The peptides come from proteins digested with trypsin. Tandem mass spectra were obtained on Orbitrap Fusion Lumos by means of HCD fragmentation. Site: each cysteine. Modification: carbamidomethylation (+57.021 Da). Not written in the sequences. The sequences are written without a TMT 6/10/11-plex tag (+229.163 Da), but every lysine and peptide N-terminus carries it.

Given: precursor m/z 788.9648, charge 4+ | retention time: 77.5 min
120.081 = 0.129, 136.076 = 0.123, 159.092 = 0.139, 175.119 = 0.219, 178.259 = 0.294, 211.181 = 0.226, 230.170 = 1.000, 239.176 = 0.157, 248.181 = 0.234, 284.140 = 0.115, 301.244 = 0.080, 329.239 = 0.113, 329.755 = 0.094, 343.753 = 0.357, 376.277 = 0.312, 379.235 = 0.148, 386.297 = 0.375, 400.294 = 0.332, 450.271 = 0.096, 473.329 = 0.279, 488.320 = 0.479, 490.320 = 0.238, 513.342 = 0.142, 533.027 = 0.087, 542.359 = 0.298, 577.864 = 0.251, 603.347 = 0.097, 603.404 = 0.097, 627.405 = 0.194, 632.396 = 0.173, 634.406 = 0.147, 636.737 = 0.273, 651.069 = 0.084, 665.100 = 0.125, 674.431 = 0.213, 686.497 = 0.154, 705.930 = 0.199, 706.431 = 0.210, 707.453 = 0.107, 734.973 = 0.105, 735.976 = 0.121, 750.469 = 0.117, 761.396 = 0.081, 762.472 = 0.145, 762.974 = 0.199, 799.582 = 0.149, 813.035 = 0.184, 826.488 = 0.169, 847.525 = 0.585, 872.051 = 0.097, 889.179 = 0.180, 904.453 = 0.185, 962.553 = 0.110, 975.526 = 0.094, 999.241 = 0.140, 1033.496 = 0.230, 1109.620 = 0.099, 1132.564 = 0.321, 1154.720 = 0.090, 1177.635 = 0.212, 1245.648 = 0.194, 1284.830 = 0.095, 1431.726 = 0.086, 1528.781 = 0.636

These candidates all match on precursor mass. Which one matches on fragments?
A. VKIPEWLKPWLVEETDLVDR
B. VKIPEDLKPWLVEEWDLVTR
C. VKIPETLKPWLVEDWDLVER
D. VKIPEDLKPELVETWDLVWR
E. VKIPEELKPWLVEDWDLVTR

Option E, VKIPEELKPWLVEDWDLVTR. Matched fragment ions of the b and y series: 8 for A, 12 for B, 11 for C, 9 for D and 26 for E.

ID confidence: high, 99%
Identified fragments: W immonium 159.092, y1 175.119, intact tag 230.170, internal PW 284.140, a1 301.244, b1 329.239, b2 2+ 343.753, b3 2+ 400.294, y4 488.320, b5 2+ 513.342, b8 3+ 542.359, b6 2+ 577.864, y5 603.347, b7 2+ 634.406, b10 3+ 636.737, b11 3+ 674.431, b2 686.497, b12 3+ 707.453, b13 3+ 750.469, b3 799.582, b8 2+ 813.035, internal PEELK 826.488, b16 3+ 889.179, y7 904.453, y8 1033.496, y9 1132.564, b6 1154.720, y17 2+ 1177.635, y10 1245.648, y11 1431.726, y12 1528.781